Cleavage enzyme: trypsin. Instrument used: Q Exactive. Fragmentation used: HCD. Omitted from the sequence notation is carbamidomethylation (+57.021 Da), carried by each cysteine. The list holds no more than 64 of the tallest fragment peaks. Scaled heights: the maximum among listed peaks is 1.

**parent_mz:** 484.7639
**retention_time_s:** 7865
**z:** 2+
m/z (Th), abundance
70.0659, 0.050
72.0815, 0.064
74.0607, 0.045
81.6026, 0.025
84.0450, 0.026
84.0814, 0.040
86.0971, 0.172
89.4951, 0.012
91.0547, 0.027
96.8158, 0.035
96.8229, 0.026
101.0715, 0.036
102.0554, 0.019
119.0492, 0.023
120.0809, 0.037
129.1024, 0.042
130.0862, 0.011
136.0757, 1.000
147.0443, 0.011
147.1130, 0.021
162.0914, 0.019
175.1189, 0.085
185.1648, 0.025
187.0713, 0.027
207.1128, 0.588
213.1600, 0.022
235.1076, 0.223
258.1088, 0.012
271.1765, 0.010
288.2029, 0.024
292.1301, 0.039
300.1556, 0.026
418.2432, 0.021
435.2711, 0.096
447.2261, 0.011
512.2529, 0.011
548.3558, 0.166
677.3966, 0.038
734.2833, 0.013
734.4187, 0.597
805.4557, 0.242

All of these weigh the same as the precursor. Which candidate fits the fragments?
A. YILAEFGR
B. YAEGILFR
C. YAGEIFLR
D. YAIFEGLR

YAGEIFLR (C).

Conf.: very strong, 99%
Fragment ions: imm. E-H2O 84.0450, imm. L/I 86.0971, imm. E 102.0554, imm. F 120.0809, imm. Y 136.0757, y1 175.1189, int. GE 187.0713, a2 207.1128, b2 235.1076, int. AGE 258.1088, y2-NH3 271.1765, y2 288.2029, b3 292.1301, int. GEI 300.1556, y3-NH3 418.2432, y3 435.2711, int. GEIF 447.2261, y4 548.3558, y5 677.3966, y6 734.4187, y7 805.4557